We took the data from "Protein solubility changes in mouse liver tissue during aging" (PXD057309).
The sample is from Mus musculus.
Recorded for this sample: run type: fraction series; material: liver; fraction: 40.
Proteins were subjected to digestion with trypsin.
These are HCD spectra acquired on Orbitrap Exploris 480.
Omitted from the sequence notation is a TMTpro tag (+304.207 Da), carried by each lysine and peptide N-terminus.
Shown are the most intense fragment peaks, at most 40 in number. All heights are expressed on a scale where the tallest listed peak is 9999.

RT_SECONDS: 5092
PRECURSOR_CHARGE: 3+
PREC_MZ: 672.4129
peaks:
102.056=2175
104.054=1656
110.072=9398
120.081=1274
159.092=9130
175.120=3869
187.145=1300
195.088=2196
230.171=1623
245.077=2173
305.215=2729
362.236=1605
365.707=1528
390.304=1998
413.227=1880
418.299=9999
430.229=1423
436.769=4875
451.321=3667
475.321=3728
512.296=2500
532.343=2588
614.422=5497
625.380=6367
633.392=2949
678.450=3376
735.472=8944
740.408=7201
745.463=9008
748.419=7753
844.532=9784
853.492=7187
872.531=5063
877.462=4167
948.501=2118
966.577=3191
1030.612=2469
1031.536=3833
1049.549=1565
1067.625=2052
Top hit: LPVMVWIHGGGLK 99%
Explained intensity: 54%; Species: Mus musculus; Precursor neutral mass: 2014.217 Da
Matched peaks: 451.32 (y1), 678.45 (y4), 735.47 (y5), 872.53 (y6), 436.77 (y6++), 418.30 (b1), 614.42 (b3), 745.46 (b4), 844.53 (b5), 1030.61 (b6), 390.30 (a1), 195.09 (int(HG)), 104.05 (Imm-M), 110.07 (Imm-H), 159.09 (Imm-W), 305.22 (intact tag)
Probably co-isolated: GIGTDEATIIDIVTHR/3 at m/z 672.38, with 175.12 (y1), 413.23 (y3), 475.32 (b2), 512.30 (y4), 532.34 (b3), 625.38 (y5), 633.39 (b4), 740.41 (y6), 748.42 (b5), 853.49 (y7), 877.46 (b6), 948.50 (b7), 966.58 (y8), 1049.55 (b8), 1067.63 (y9)